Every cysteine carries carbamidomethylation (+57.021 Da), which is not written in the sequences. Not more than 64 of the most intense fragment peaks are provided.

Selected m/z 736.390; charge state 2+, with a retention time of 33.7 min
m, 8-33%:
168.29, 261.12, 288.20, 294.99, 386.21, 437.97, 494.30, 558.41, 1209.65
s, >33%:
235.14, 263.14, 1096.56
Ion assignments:
* 494.30 = y4
* 1096.56 = y10
* 1209.65 = y11
* 263.14 = b2
* 235.14 = a2
Plausible peptides:
1) YVITDDTGLFISK (0.90)
Modifications: none
Formula: C68H106N14O22
Theoretical neutral mass: 1470.7606 Da
Share of listed intensity explained: 62%
Bond coverage: 3 of 12
Order not fixed by the main ion series: Y1-V2, T4-L9, F10-K13

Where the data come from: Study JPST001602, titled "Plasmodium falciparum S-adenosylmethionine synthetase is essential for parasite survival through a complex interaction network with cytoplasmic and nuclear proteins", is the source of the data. The sample: organism: Plasmodium falciparum; strain: NF54; extract: streptavidin pull-down of biotinylated proteins; method: nanoLC-MS/MS Orbitrap Exploris 480 DDA positive mode. Protein cleavage by trypsin. Ion dissociation was performed by HCD.